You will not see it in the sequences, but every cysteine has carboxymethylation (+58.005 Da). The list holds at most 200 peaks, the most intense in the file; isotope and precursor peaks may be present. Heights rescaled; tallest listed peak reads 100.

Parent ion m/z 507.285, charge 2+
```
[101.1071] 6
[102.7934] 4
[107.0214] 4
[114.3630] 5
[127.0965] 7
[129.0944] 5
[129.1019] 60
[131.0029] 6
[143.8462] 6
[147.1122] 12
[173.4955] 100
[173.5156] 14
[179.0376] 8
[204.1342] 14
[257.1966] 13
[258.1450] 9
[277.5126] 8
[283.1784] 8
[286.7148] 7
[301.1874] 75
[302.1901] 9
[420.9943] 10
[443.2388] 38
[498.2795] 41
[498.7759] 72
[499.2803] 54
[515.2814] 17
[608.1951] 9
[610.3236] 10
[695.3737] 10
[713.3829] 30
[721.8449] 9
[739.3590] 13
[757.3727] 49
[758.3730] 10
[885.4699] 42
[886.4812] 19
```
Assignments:
ion	m/z
y1 +K	147.1122
y2 +G	204.1342
y3 +P	301.1874
y7	757.3727
y8 +K	885.4699
y8++	443.2388
b2 +KK	257.1966
b4 +EE	515.2814
b4++	258.1450
b6 +PT	713.3829
y1-H2O	129.1019
y3-H2O	283.1784
y6-H2O	610.3236
y7-H2O	739.3590
b6-H2O	695.3737
a1	101.1071
prec-H2O++	498.2795
prec-NH3++	498.7759
y3 iso1	302.1901
prec-NH3++ iso1	499.2803
y7 iso1	758.3730
y8 iso1	886.4812
Likeliest peptide: KKEEPTPGK
Confidence: firm
Modifications: none
Elemental formula: C44H76N12O15
Theoretical neutral mass: 1012.5553 Da
Backbone bonds with an ion: 6 of 8

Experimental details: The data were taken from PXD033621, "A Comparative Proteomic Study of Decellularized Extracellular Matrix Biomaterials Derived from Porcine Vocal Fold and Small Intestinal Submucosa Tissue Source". The biological source of the sample is Sus scrofa. The sample: material: vocal fold; treatment: native (not decellularized). Digestion protease: trypsin. The instrument in this experiment was Orbitrap Fusion.